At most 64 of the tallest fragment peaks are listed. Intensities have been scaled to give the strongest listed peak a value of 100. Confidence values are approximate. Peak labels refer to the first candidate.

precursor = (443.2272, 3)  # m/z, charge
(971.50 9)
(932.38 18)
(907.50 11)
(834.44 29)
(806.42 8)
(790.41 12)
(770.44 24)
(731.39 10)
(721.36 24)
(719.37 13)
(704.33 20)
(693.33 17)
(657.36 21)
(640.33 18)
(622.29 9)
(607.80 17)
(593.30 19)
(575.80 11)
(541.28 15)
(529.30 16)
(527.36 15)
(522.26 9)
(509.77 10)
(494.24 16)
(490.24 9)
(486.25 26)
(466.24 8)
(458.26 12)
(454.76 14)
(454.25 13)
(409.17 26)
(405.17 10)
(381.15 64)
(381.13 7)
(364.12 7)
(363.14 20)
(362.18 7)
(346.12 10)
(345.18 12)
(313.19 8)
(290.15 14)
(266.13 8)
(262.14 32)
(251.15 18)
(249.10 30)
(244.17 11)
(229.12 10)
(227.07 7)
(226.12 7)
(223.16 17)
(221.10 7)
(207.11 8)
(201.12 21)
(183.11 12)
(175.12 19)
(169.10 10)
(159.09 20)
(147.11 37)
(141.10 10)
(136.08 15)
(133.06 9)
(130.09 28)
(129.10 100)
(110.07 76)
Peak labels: [(147.11, "y1 +K"), (262.14, "y2 +D"), (409.17, "y3 +M(ox)"), (522.26, "y4 +L"), (593.30, "y5 +A"), (721.36, "y6 +Q"), (834.44, "y7 +I"), (971.50, "y8 +H"), (486.25, "y8(2+)"), (607.80, "y10(2+) +DQ"), (229.12, "b2 +ID"), (494.24, "b4 +QH"), (806.42, "b7 +IQA"), (129.10, "y1-18"), (130.09, "y1-17"), (345.18, "y3-64"), (458.26, "y4-64"), (529.30, "y5-64"), (657.36, "y6-64"), (704.33, "y6-17"), (770.44, "y7-64"), (907.50, "y8-64"), (454.25, "y8-64(2+)"), (541.28, "y9-18(2+)"), (575.80, "y10-64(2+)"), (201.12, "a2"), (466.24, "a4"), (313.19, "int. IQA"), (381.15, "int. DQH"), (110.07, "immonium H"), (454.76, "y8-64(2+) iso1")]
Assignment: IDQHIQALM(ox)DK - 99%
Mass error: -0.3 ppm
Share of listed intensity explained: 64%
Cleavages seen: 10 of 10
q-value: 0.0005
Measured neutral mass: 1326.660 Da
Order taken from the database: none

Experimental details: Digest: trypsin. Run on Q Exactive.